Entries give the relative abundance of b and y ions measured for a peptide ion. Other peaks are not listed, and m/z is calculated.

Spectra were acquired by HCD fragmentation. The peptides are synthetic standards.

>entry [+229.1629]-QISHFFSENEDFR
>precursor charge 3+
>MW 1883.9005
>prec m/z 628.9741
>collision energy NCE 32
# mz|INTENSITY [%]|ion
120.081|46.0|imm F
175.119|12.0|y1+
322.187|83.0|y2+
348.206|100.0|b4++
358.229|14.0|b1+
421.740|46.0|b5++
437.214|6.0|y3+
471.313|20.0|b2+
495.274|12.0|b6++
538.790|6.0|b7++
558.345|74.0|b3+
566.257|4.0|y4+
603.311|5.0|b8++
660.333|4.0|b9++
664.289|3.0|y10++
680.300|14.0|y5+
695.404|48.0|b4+
724.854|2.0|b10++
782.367|11.0|b11++
809.342|12.0|y6+
842.472|7.0|b5+
896.374|58.0|y7+
989.541|3.0|b6+
1043.443|58.0|y8+
1190.511|20.0|y9+
END

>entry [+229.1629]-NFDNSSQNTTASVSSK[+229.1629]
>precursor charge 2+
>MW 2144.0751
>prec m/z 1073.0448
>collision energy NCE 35
# mz|INTENSITY [%]|ion
344.213|51.0|b1+
376.276|59.0|y1+
463.308|43.0|y2+
491.282|19.0|b2+
550.340|76.0|y3+
606.308|100.0|b3+
649.408|27.0|y4+
720.351|29.0|b4+
736.440|51.0|y5+
807.477|20.0|y6+
894.415|24.0|b6+
908.525|21.0|y7+
1009.573|30.0|y8+
1022.474|29.0|b7+
1123.616|22.0|y9+
1136.517|25.0|b8+
1237.565|14.0|b9+
1338.706|18.0|y11+
1409.649|13.0|b11+
1539.781|11.0|y13+
END

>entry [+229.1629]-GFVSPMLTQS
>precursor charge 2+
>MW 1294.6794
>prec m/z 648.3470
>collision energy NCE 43
# mz|INTENSITY [%]|ion
106.050|7.0|y1+
234.108|5.0|y2+
287.192|16.0|b1+
335.156|3.0|y3+
434.260|56.0|b2+
533.328|52.0|b3+
620.361|100.0|b4+
717.413|8.0|b5+
848.454|54.0|b6+
961.538|3.0|b7+
END

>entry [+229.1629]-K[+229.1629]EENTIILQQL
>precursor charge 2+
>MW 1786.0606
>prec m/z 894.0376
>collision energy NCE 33
# mz|INTENSITY [%]|ion
132.102|1.0|y1+
260.160|12.0|y2+
388.219|5.0|y3+
501.303|2.0|y4+
530.806|22.0|b5++
587.348|66.0|b6++
614.387|1.0|y5+
643.890|100.0|b7++
700.432|53.0|b8++
716.471|2.0|b2+
764.461|37.0|b9++
828.490|14.0|b10++
845.513|2.0|b3+
959.556|2.0|b4+
1060.604|6.0|b5+
1173.688|13.0|b6+
1286.772|15.0|b7+
1399.856|9.0|b8+
1527.915|3.0|b9+
END

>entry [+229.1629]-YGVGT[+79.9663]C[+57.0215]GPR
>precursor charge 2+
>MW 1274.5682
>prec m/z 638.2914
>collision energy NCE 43
# mz|INTENSITY [%]|ion
175.119|89.0|y1+
272.172|36.0|y2+
329.193|40.0|y3+
393.234|63.0|b1+
450.255|100.0|b2+
489.224|57.0|y4+
549.323|83.0|b3+
606.345|40.0|b4+
END